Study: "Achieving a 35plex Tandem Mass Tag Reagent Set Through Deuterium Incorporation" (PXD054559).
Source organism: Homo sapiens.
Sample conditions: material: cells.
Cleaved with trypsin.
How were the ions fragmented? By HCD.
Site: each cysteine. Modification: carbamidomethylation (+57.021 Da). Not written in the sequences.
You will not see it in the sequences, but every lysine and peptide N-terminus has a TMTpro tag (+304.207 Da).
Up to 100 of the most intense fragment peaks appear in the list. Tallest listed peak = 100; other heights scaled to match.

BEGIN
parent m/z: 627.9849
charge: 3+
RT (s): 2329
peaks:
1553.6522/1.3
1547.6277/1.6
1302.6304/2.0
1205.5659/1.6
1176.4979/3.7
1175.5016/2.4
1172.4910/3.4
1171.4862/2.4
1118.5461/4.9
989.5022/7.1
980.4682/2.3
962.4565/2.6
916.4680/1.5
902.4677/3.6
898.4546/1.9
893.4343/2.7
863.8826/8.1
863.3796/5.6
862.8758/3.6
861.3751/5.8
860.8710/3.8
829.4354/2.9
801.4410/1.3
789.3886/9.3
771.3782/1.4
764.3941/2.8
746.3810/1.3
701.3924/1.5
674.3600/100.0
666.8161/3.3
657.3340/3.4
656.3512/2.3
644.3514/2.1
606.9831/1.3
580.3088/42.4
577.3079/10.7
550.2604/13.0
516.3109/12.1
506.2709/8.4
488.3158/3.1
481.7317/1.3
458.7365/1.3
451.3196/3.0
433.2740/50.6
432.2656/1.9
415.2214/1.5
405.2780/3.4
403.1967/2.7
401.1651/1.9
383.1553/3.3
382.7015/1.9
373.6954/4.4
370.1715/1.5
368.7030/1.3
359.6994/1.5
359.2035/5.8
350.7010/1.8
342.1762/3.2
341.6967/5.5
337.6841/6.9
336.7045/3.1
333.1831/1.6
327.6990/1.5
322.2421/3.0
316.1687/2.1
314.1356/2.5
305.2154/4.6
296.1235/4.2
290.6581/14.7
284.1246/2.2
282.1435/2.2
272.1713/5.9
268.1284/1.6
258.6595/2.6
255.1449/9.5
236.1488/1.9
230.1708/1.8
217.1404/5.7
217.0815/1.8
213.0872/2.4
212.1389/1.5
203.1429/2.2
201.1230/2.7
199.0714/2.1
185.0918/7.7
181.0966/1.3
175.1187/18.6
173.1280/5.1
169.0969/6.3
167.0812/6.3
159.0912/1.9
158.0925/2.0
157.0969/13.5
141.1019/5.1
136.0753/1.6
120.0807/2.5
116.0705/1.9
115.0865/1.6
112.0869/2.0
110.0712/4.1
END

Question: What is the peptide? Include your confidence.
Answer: QM(+15.99)PSESLDPAFSPR
Probability: 99%

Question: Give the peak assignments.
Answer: y1 +R = 175.1187, y2 +P = 272.1713, y3 +S = 359.2035, y4 +F = 506.2709, y5 +A = 577.3079, y6 +P = 674.3600, y6^2 = 337.6841, y7 +D = 789.3886, y8 +L = 902.4677, y9 +S = 989.5022, y10 +E = 1118.5461, y12 +PS = 1302.6304, b1 +Q = 433.2740, b2 +M(+15.99) = 580.3088, b4 +PS = 764.3941, b5 +E = 893.4343, b6 +S = 980.4682, y1-NH3 = 158.0925, y2-NH3 = 255.1449, y3-NH3 = 342.1762, y6-H2O = 656.3512, y6-NH3 = 657.3340, y7-H2O = 771.3782, b2-CH4SO = 516.3109, b4-H2O = 746.3810, b5-CH4SO = 829.4354, b6-CH4SO = 916.4680, b6-H2O = 962.4565, a1 = 405.2780, int. PA-CO = 141.1019, int. PS-CO = 157.0969, int. PS-H2O = 167.0812, int. PA = 169.0969, int. SL-CO = 173.1280, int. PS = 185.0918, int. SE-H2O = 199.0714, int. SL = 201.1230, int. DP = 213.0872, int. SE = 217.0815, int. DPA = 284.1246, int. PSE-H2O = 296.1235, int. PSE = 314.1356, int. PSES = 401.1651, int. PAFS = 403.1967, imm R-NH3 = 112.0869, imm F = 120.0807, intact tag = 305.2154

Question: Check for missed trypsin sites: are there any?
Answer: No, none.

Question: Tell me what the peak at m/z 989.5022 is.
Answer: For m/z 989.5022, the assignment is y9: the last 9 residues (SLDPAFSPR), charge 1+.

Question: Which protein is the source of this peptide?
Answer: BRISC complex subunit Abraxas 2 (ABRAXAS2, Q15018), residues 269 to 282.

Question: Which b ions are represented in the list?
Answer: b1, b2, b4, b5 and b6.